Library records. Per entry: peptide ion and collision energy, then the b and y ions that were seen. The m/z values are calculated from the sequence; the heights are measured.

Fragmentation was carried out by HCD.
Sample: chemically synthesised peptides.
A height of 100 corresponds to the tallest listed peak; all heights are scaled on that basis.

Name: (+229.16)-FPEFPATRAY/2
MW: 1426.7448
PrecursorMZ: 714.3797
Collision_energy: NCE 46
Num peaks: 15
182.081 15 y1
253.118 7 y2
377.239 95 b1
409.219 69 y3
474.291 8 b2
510.267 11 y4
581.304 10 y5
603.334 100 b3
678.357 39 y6
750.402 53 b4
825.425 43 y7
847.455 4 b5
918.492 5 b6
954.468 7 y8
1051.521 35 y9

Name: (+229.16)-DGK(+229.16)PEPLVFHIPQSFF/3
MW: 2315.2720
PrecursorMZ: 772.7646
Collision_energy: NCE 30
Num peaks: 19
166.086 1 y1
313.155 15 y2
345.197 4 b1
380.242 3 b3^2+
400.187 1 y3
493.290 10 b5^2+
528.245 1 y4
598.358 9 b7^2+
625.298 50 y5
647.892 27 b8^2+
721.426 56 b9^2+
738.382 4 y6
759.477 3 b3
789.956 100 b10^2+
846.498 57 b11^2+
959.054 1 b13^2+
985.572 2 b5
1294.777 2 b8
1441.846 4 b9

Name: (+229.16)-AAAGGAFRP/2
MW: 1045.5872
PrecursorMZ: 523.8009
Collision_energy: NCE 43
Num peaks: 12
116.071 37 y1
272.172 11 y2
301.207 43 b1
372.244 27 b2
443.282 26 b3
466.269 10 b8^2+
500.303 25 b4
557.324 100 b5
628.362 93 b6
675.357 11 y7
746.394 34 y8
775.430 15 b7

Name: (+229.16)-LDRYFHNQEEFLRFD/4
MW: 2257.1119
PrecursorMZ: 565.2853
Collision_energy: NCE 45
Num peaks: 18
281.113 17 y2
307.695 60 b3^2+
343.254 20 b1
354.529 14 b6^3+
389.226 22 b4^2+
392.543 38 b7^3+
437.214 38 y3
458.281 40 b2
462.761 79 b5^2+
531.290 100 b6^2+
550.298 66 y4
588.312 40 b7^2+
652.341 17 b8^2+
697.367 64 y5
716.862 13 b9^2+
826.409 38 y6
924.514 18 b5
955.452 12 y7

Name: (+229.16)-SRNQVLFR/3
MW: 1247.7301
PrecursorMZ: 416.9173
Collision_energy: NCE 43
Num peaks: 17
175.119 100 y1
237.155 9 b2^2+
294.177 11 b3^2+
317.202 11 b1
322.187 30 y2
358.206 27 b4^2+
407.740 16 b5^2+
435.271 45 y3
464.282 6 b6^2+
466.775 2 y7^2+
473.303 5 b2
534.340 16 y4
587.346 10 b3
662.398 4 y5
715.405 4 b4
776.441 7 y6
814.473 2 b5

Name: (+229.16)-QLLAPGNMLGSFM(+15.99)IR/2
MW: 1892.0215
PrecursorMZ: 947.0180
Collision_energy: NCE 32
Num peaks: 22
175.119 12 y1
288.203 3 y2
358.229 59 b1
471.313 61 b2
584.397 77 b3
655.434 100 b4
726.360 2 y6
752.487 1 b5
809.508 1 b6
839.444 3 y7
923.551 6 b7
970.485 1 y8
1054.592 6 b8
1141.549 2 y10
1167.676 6 b9
1224.697 3 b10
1238.602 33 y11
1309.639 13 y12
1422.723 8 y13
1458.798 1 b12
1535.807 6 y14
1718.917 1 b14

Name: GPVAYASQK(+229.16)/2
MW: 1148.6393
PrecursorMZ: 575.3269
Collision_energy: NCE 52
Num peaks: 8
155.081 100 b2
254.150 19 b3
325.187 5 b4
376.276 28 y1
504.334 8 y2
591.366 11 y3
662.403 7 y4
825.467 2 y5

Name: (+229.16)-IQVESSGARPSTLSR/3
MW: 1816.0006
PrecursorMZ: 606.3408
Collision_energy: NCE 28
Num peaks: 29
175.119 66 y1
262.151 6 y2
330.687 9 y6^2+
343.254 33 b1
375.235 3 y3
408.738 2 y7^2+
444.257 1 y8^2+
471.313 53 b2
472.767 4 y9^2+
476.283 5 y4
516.283 5 y10^2+
559.799 42 y11^2+
563.315 13 y5
570.381 37 b3
579.327 26 b9^2+
624.321 9 y12^2+
660.367 100 y6
673.855 12 y13^2+
699.424 44 b4
721.894 18 b12^2+
737.884 33 y14^2+
778.436 15 b13^2+
786.456 16 b5
821.952 34 b14^2+
873.488 9 b6
930.509 13 b7
1001.547 10 b8
1118.591 2 y11
1442.780 2 b12

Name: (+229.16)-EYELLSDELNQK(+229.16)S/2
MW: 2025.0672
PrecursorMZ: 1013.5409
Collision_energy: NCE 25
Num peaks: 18
359.213 22 b1
463.308 14 y2
522.276 12 b2
591.366 11 y3
651.319 30 b3
705.409 21 y4
764.403 35 b4
818.493 11 y5
877.487 51 b5
947.536 39 y6
961.020 100 b12^2+
964.519 16 b6
1062.563 15 y7
1079.546 36 b7
1149.595 31 y8
1208.588 8 b8
1262.679 20 y9
1375.763 9 y10

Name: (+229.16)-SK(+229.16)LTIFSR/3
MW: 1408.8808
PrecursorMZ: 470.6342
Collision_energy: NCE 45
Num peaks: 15
175.119 100 y1
262.151 17 y2
317.202 18 b1
337.734 39 b2^2+
394.276 49 b3^2+
409.219 18 y3
444.800 90 b4^2+
501.342 14 b5^2+
522.303 17 y4
547.350 4 y7^2+
623.351 18 y5
674.460 5 b2
736.435 15 y6
787.544 4 b3
888.592 4 b4